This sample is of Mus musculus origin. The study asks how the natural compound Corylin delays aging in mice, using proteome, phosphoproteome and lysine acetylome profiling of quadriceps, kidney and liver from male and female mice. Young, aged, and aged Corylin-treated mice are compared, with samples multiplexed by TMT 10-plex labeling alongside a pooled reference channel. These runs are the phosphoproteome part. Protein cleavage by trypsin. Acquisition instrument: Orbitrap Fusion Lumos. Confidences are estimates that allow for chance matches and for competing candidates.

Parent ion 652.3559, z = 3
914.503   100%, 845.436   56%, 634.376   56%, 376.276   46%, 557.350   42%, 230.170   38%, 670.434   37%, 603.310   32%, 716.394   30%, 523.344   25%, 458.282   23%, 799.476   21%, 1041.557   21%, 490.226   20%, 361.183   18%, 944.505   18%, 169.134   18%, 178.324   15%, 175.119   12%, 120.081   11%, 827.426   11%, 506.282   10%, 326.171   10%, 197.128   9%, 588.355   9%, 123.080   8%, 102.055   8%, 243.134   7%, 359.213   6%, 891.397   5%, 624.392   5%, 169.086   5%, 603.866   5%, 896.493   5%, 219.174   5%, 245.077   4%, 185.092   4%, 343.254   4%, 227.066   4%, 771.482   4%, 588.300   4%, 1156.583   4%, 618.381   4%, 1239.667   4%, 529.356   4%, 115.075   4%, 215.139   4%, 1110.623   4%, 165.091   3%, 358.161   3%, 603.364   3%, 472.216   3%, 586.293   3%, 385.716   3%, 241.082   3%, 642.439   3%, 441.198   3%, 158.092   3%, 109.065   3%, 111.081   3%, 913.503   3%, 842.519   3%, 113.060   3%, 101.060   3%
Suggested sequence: (tmt)-LDVLEDPVELIEGER
Confidence: 99%
Mass error: -0.2 ppm; Matched intensity: 69%; Backbone bonds with an ion: 13 of 14; Taxon: Mus musculus; Termini: one end was not made by the enzyme
Assigned peaks: 914.50 (b6) | 845.44 (y7) | 557.35 (b3) | 230.17 (cleaved tag) | 670.43 (b4) | 603.31 (y5) | 716.39 (y6) | 458.28 (b2) | 799.48 (b5) | 1041.56 (y9) | 490.23 (y4) | 361.18 (y3) | 944.51 (y8) | 169.13 (internal PV-28) | 175.12 (y1) | 827.43 (y7-18) | 326.17 (internal PVE) | 197.13 (internal PV) | 102.06 (immonium E) | 243.13 (internal LE) | 896.49 (b6-18) | 245.08 (internal ED) | 343.25 (b1) | 227.07 (internal ED-18) | 771.48 (a5) | 1156.58 (y10) | 1239.67 (b9) | 529.36 (a3) | 215.14 (internal LE-28) | 1110.62 (b8) | 358.16 (internal LED) | 472.22 (y4-18) | 642.44 (a4) | 441.20 (internal EDPV) | 158.09 (y1-17)